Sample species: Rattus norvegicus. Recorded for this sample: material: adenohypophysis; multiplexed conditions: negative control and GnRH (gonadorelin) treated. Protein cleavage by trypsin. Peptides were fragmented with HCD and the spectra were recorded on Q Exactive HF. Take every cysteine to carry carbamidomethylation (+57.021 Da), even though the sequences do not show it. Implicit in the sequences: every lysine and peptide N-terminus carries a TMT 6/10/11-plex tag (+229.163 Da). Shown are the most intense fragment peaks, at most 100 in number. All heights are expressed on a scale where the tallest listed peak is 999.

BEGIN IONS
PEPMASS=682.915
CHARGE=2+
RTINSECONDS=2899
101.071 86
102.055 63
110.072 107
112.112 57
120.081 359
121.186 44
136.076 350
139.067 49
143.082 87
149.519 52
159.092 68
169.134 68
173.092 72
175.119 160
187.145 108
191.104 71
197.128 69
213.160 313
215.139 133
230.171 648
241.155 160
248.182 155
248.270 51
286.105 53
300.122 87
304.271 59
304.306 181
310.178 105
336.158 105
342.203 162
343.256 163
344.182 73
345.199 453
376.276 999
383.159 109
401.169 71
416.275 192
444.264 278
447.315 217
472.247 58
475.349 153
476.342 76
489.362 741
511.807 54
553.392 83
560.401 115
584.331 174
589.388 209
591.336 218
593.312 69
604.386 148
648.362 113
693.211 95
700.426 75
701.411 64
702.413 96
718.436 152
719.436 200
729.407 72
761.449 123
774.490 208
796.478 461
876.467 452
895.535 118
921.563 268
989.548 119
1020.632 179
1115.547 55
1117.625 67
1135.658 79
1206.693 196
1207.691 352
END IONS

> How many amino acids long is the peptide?
Its length is 8 residues.

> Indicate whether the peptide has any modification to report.
No reportable modification.

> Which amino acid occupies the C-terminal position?
K, lysine.

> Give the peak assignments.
[(376.276, "y1"), (489.362, "y2"), (604.386, "y3"), (774.490, "y5"), (921.563, "y6"), (1020.632, "y7"), (345.199, "b1"), (444.264, "b2"), (591.336, "b3"), (648.362, "b4"), (761.449, "b5"), (876.467, "b6"), (989.548, "b7"), (416.275, "a2"), (342.203, "int(LDL)"), (120.081, "imm. F"), (230.171, "tag ion")]

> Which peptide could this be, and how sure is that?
{"DVFGLDLK": "confident, 99%"}

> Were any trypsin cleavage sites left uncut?
No site was missed.